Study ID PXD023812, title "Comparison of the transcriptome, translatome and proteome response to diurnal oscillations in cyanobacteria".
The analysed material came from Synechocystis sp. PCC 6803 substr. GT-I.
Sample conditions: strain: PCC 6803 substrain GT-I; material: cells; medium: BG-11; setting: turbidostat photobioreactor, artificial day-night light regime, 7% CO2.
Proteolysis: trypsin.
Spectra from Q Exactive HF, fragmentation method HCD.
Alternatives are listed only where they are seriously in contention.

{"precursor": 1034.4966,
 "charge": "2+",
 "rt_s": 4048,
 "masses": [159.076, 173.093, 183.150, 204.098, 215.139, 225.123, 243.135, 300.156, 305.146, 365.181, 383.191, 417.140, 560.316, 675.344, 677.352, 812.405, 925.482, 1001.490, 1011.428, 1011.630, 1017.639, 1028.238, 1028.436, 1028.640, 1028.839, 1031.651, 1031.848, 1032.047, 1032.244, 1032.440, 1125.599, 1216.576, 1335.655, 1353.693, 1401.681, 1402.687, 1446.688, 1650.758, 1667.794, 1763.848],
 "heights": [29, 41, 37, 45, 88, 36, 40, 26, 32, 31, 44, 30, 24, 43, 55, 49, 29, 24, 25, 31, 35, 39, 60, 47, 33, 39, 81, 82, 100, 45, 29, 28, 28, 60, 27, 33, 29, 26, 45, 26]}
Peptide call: EIGTPIIMHDFFTGGFTAN, 0.90
Formula: C95H138N22O28S; Calculated mass: 2066.9772 Da; Mass error: +0.7 ppm; Intensity explained: 28%; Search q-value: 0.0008; From protein: Ribulose bisphosphate carboxylase large chain (cbbL, P54205); Position in protein: 254-272; Species: Synechocystis sp.; Neutral mass: 2066.979 Da; Residues whose order the peaks leave open: E1-I2, P5-F12, T13-F16, A18-N19
Assignments:
ion	m/z
y2 +AN	204.098
y3 +T	305.146
y15	1667.794
b2 +EI	243.135
b3 +G	300.156
b12	1401.681
b16	1763.848
y15-NH3	1650.758
b2-H2O	225.123
b4-H2O	383.191
a2	215.139
b12 iso1	1402.687